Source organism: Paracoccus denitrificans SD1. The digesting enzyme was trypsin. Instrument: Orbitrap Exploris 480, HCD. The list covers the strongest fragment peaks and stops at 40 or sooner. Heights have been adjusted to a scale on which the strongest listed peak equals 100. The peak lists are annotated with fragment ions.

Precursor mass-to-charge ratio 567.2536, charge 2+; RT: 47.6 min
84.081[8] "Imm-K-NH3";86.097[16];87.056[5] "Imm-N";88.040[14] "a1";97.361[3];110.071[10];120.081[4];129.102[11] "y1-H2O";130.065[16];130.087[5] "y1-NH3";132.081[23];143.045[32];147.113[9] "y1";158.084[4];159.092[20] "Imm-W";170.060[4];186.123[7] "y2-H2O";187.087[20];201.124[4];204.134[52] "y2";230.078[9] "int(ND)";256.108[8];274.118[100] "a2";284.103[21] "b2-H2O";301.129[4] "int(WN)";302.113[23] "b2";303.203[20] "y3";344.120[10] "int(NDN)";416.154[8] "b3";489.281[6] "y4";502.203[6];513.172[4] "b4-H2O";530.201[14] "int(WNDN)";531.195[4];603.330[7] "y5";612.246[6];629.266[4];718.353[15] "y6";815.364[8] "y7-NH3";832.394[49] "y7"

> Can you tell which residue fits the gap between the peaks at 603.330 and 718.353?
The spacing comes out at 115.023. That corresponds to aspartate (D), residue mass 115.027.

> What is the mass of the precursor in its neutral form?
1132.493 Da [(m/z − 1.00728) × 2].

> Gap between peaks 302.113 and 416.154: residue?
The separation is 114.041, consistent with asparagine (N) at residue mass 114.043.

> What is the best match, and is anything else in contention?
DWNDNWVGK 99%

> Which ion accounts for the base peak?
At m/z 274.118 the ion is a2, which denotes the first 2 residues (DW), charge 1+, minus CO.

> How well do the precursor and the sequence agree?
The calculated value is m/z 567.2542, and the resulting error is -1.0 ppm.

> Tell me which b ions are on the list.
b2 and b3.